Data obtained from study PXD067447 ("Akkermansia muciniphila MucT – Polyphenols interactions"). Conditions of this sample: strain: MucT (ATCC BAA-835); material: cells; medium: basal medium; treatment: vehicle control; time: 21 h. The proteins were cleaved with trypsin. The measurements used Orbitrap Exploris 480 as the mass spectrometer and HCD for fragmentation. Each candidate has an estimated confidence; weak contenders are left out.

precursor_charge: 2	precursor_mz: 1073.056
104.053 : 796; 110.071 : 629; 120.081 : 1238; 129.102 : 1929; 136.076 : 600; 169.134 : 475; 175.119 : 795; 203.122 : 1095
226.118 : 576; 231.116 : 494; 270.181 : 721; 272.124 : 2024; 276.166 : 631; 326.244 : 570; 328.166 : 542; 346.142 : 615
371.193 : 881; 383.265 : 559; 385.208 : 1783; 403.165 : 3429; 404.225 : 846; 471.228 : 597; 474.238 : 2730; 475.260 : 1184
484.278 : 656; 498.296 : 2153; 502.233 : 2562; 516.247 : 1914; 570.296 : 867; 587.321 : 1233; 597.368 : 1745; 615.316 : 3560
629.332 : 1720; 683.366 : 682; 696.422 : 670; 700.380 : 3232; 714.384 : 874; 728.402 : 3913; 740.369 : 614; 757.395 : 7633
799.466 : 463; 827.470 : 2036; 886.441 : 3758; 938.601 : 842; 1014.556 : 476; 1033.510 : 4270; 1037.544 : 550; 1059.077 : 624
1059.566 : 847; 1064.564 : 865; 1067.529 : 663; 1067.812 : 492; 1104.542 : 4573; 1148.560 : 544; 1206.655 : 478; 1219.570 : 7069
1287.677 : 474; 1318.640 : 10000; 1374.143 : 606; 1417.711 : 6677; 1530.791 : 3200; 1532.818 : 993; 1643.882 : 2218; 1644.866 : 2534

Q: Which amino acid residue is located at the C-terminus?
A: R, that is, arginine.

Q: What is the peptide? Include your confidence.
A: MVDGVLLVVDAFEGPQAQTR - 99%

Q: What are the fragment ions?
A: imm. M = 104.053 | imm. F = 120.081 | y1 = 175.119 | a2 = 203.122 | internal PQ = 226.118 | b2 = 231.116 | internal GVL = 270.181 | internal VDG = 272.124 | y2 = 276.166 | internal VLL = 326.244 | b3 = 346.142 | internal VDGV = 371.193 | internal GVLL = 383.265 | internal DGVL = 385.208 | b4 = 403.165 | y3 = 404.225 | a5 = 474.238 | y4 = 475.260 | b5 = 502.233 | a6 = 587.321 | b6 = 615.316 | y6 = 700.380 | b7 = 728.402 | y7-17 = 740.369 | y7 = 757.395 | b8 = 827.470 | y8 = 886.441 | y9 = 1033.510 | y10 = 1104.542 | y11 = 1219.570 | y12 = 1318.640 | y13 = 1417.711 | y14 = 1530.791 | y15 = 1643.882

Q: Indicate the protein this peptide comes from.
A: Large ribosomal subunit assembly factor BipA (bipA, B2UQ24), residues 93 to 112.

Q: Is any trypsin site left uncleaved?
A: No, none.